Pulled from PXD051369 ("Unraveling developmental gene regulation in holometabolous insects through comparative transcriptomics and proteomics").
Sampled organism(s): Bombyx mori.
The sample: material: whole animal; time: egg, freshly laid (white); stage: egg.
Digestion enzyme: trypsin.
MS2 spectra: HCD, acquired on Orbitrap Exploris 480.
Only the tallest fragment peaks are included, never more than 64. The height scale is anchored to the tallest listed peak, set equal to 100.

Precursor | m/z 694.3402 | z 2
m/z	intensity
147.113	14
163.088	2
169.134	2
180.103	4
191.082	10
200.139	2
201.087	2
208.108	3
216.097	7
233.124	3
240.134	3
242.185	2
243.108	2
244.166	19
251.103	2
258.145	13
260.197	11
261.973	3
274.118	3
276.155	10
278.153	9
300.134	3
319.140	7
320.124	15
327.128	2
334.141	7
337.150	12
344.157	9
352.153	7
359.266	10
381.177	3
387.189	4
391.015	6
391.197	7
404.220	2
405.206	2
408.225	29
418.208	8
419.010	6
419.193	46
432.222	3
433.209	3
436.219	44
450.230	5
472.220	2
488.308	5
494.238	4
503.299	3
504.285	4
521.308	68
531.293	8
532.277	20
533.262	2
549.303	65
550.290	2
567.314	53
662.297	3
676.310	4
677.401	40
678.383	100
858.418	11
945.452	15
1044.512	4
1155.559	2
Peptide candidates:
#1 TNQVSPVEEQEK [0.90]
Error: +2.3 ppm | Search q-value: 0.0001 | Observed mass: 1386.666 Da
Peak identities:
945.45 → y8
147.11 → y1
258.15 → y2-H2O
858.42 → y7
276.16 → y2
344.16 → b3
216.10 → b2
387.19 → y3-NH3
1044.51 → y9
662.30 → y5
533.26 → y4
1155.56 → y10-NH3
404.22 → y3
327.13 → b3-NH3